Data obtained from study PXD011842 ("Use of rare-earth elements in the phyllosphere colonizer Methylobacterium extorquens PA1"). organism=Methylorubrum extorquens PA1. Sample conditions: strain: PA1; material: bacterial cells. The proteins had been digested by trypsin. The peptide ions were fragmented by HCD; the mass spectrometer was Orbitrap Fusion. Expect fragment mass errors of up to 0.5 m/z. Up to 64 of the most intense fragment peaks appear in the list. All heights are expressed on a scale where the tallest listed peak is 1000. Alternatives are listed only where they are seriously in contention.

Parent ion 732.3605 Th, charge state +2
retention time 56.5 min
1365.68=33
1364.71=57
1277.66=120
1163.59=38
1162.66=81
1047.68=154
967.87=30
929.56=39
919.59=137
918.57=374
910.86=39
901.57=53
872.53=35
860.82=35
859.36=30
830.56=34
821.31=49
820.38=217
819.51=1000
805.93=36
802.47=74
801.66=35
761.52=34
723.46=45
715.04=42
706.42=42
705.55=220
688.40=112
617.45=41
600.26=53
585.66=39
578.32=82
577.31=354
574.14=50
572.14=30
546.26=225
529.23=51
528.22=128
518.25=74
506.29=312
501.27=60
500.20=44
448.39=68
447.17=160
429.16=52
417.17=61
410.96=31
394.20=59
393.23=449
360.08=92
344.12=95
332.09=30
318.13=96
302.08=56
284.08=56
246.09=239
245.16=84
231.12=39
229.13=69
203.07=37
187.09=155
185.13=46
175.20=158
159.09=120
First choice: VSDDEVNQALFAR
Certainty: 99%
Lower-ranked matches: none in contention
Mods: none | Formula: C62H98N18O23 | Precursor mass error: +0.8 ppm | Taxon: Methylorubrum extorquens | Observed mass: 1462.706 Da | Order not fixed by the main ion series: none
Peak labels: 159.09 a2; 175.20 y1; 187.09 b2; 229.13 y2-NH3; 246.09 y2; 284.08 b3-H2O; 302.08 b3; 393.23 y3; 394.20 y3 M+1; 417.17 b4; 506.29 y4; 518.25 a5; 528.22 b5-H2O; 546.26 b5; 577.31 y5; 578.32 y5 M+1; 688.40 y6-NH3; 705.55 y6; 706.42 y6 M+1; 723.46 parent-H2O^2+; 802.47 y7-NH3; 819.51 y7; 820.38 y7 M+1; 901.57 y8-NH3; 918.57 y8; 919.59 y8 M+1; 1047.68 y9; 1162.66 y10; 1163.59 y10 M+1; 1277.66 y11; 1364.71 y12; 1365.68 y12 M+1